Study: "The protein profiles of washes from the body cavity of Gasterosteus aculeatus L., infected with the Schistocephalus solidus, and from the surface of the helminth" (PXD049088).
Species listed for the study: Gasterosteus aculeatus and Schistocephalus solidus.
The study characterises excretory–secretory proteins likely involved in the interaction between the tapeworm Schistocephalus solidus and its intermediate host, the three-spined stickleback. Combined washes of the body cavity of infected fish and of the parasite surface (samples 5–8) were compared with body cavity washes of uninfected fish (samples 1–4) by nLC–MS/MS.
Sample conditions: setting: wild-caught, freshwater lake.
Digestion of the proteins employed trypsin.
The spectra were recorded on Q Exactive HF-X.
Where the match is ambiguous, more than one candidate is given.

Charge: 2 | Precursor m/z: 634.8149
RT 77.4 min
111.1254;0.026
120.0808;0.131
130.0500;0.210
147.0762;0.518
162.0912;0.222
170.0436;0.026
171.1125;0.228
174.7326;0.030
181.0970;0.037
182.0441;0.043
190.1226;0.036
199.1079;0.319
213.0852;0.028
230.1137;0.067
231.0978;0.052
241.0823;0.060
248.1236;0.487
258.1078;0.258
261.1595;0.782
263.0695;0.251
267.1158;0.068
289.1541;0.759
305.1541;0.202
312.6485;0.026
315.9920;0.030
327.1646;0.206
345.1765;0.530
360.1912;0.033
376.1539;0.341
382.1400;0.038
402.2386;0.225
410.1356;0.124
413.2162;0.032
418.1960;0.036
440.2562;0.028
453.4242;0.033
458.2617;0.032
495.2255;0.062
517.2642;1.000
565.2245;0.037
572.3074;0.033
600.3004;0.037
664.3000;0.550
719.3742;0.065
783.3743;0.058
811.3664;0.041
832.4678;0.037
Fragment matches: {"147.0762": "y1 +Q", "248.1236": "y2 +T", "345.1765": "y3 +P", "458.2617": "y4 +L", "289.1541": "b2 +(+26)-VY", "402.2386": "b3 +L", "517.2642": "b4 +D", "664.3000": "b5 +M(ox)", "811.3664": "b6 +F", "130.0500": "y1-NH3", "230.1137": "y2-H2O", "231.0978": "y2-NH3", "327.1646": "y3-H2O", "600.3004": "b5-CH4SO", "261.1595": "a2", "783.3743": "a6", "171.1125": "internal-PT-CO", "181.0970": "internal-PT-H2O", "199.1079": "internal-PT", "263.0695": "internal-DM(ox)", "376.1539": "internal-LDM(ox)", "410.1356": "internal-DM(ox)F", "120.0808": "immonium F"}
Likeliest peptide: (+26)-VYLDM(ox)FLPTQ
Assignment confidence: 0.90
Lower-ranked matches: -
Theoretical neutral mass: 1267.6159 Da; Mass error: -0.5 ppm; Intensity explained: 82%; Backbone bonds with an ion: 8 of 9; Species: Gasterosteus aculeatus; Observed mass: 1267.615 Da; Order not fixed by the main ion series: V1-Y2